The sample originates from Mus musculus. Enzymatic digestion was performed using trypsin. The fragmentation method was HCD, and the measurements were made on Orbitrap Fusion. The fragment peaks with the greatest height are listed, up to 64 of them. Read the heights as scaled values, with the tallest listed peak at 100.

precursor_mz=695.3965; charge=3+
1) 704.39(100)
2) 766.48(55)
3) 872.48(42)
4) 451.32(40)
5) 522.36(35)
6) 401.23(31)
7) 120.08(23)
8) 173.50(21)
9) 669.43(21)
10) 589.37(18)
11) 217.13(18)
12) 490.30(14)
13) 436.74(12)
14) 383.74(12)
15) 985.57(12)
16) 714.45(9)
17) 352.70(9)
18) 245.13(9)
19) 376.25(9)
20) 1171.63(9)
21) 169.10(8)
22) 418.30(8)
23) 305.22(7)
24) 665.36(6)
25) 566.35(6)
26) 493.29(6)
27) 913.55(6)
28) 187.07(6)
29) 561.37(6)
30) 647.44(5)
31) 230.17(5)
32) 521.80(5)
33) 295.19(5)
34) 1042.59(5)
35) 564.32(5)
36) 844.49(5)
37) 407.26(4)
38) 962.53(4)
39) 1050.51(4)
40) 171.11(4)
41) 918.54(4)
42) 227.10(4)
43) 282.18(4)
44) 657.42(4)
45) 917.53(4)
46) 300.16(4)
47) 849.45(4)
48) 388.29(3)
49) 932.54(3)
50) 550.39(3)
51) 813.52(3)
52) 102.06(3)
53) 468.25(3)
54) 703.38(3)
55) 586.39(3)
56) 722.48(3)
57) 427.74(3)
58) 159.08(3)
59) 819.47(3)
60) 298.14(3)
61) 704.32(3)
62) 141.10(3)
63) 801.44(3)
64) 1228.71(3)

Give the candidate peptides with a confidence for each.
[+304.2071]-ANVDPALGEFPFAK[+304.2071] [99%]

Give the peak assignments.
immonium E (102.06), immonium F (120.08), internal PA-CO (141.10), internal GE-CO (159.08), internal PA (169.10), internal LG (171.11), internal GE (187.07), internal FP-CO (217.13), internal FP (245.13), internal PAL (282.18), internal LGE (300.16), cleaved tag (305.22), b1+ (376.25), y4++ (383.74), y1+ (451.32), internal PALGE (468.25), b2+ (490.30), y6++ (521.80), y2+ (522.36), a3+ (561.37), b3+ (589.37), y3+ (669.43), b4+ (704.39), y4+ (766.48), b5+ (801.44), a6+ (844.49), b6+ (872.48), y5+ (913.55), b7+ (985.57), b8+ (1042.59), b9+ (1171.63)

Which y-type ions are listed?
y1, y2, y3, y4, y5 and y6.